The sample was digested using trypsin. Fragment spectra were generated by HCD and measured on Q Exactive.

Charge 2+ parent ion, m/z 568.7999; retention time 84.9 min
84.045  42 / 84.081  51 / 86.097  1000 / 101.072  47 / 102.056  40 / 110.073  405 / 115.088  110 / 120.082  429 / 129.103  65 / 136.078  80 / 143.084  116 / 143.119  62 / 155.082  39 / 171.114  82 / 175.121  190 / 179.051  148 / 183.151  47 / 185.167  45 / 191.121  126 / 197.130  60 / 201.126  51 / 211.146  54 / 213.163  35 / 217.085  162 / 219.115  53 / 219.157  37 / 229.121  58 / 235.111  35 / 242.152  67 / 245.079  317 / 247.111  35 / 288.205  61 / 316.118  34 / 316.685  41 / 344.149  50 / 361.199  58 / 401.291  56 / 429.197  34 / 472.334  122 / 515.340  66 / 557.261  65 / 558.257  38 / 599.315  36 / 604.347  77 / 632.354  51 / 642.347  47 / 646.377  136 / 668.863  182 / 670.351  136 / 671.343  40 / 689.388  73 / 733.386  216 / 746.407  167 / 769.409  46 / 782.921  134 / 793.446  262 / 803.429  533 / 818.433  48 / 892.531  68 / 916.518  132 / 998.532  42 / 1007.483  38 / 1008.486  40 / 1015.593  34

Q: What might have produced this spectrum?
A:
1. DEVFMINLR: firm

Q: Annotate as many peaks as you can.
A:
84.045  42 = immonium E-H2O / 84.081  51 = unassigned / 86.097  1000 = immonium L/I / 101.072  47 = unassigned / 102.056  40 = immonium E / 110.073  405 = unassigned / 115.088  110 = unassigned / 120.082  429 = immonium F / 129.103  65 = unassigned / 136.078  80 = unassigned / 143.084  116 = unassigned / 143.119  62 = unassigned / 155.082  39 = unassigned / 171.114  82 = unassigned / 175.121  190 = y1 / 179.051  148 = unassigned / 183.151  47 = unassigned / 185.167  45 = unassigned / 191.121  126 = unassigned / 197.130  60 = unassigned / 201.126  51 = unassigned / 211.146  54 = unassigned / 213.163  35 = unassigned / 217.085  162 = a2 / 219.115  53 = unassigned / 219.157  37 = unassigned / 229.121  58 = unassigned / 235.111  35 = unassigned / 242.152  67 = unassigned / 245.079  317 = b2 / 247.111  35 = unassigned / 288.205  61 = y2 / 316.118  34 = unassigned / 316.685  41 = unassigned / 344.149  50 = b3 / 361.199  58 = unassigned / 401.291  56 = unassigned / 429.197  34 = unassigned / 472.334  122 = unassigned / 515.340  66 = y4 / 557.261  65 = unassigned / 558.257  38 = unassigned / 599.315  36 = unassigned / 604.347  77 = unassigned / 632.354  51 = unassigned / 642.347  47 = unassigned / 646.377  136 = y5 / 668.863  182 = unassigned / 670.351  136 = unassigned / 671.343  40 = unassigned / 689.388  73 = unassigned / 733.386  216 = unassigned / 746.407  167 = unassigned / 769.409  46 = unassigned / 782.921  134 = unassigned / 793.446  262 = y6 / 803.429  533 = unassigned / 818.433  48 = unassigned / 892.531  68 = unassigned / 916.518  132 = unassigned / 998.532  42 = unassigned / 1007.483  38 = unassigned / 1008.486  40 = unassigned / 1015.593  34 = unassigned

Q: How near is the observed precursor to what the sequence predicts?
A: Theoretical m/z 568.7921; mass error +13.8 ppm.